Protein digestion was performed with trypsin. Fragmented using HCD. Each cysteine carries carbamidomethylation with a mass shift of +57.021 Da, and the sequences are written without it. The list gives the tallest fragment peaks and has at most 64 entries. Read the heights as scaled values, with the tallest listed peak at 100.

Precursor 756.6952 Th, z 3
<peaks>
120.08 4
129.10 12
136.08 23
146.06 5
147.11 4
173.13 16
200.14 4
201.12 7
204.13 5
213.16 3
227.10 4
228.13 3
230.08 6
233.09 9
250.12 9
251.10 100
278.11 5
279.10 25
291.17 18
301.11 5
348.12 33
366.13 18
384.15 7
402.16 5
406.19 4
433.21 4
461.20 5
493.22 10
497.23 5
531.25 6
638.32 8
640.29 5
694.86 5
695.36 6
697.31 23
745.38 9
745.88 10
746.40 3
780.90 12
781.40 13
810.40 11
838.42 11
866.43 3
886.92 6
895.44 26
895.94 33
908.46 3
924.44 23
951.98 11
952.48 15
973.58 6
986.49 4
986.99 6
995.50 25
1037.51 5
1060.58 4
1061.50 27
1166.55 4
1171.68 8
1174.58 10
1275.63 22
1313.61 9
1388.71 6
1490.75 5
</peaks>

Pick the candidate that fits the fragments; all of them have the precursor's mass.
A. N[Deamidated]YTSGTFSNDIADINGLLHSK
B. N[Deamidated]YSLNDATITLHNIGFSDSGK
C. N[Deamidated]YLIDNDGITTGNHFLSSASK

Answer: B (N[Deamidated]YSLNDATITLHNIGFSDSGK). Matched b and y ions: 4 for A, 24 for B and 5 for C.

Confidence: confident, 99%
Fragment matches:
immonium F: 120.08
y1-H2O: 129.10
immonium Y: 136.08
y1: 147.11
SL-CO internal: 173.13
LN-CO internal: 200.14
SL internal: 201.12
y2: 204.13
LN internal: 228.13
ND internal: 230.08
a2: 251.10
b2: 279.10
y3: 291.17
NDA internal: 301.11
b3-H2O: 348.12
b3: 366.13
NDAT internal: 402.16
y4: 406.19
b4-H2O: 461.20
y5: 493.22
y10^2+: 531.25
y12^2+: 638.32
y6: 640.29
y13^2+: 694.86
y13^2+ isotope: 695.36
y7: 697.31
y14^2+: 745.38
y14^2+ isotope: 745.88
y15^2+: 780.90
y15^2+ isotope: 781.40
y8: 810.40
y16^2+: 838.42
y17-NH3^2+: 886.92
y17^2+: 895.44
y17^2+ isotope: 895.94
y9: 924.44
y18^2+: 951.98
y18^2+ isotope: 952.48
y19-H2O^2+: 986.49
y19-H2O^2+ isotope: 986.99
y19^2+: 995.50
y10: 1061.50
y11: 1174.58
y12: 1275.63
y13: 1388.71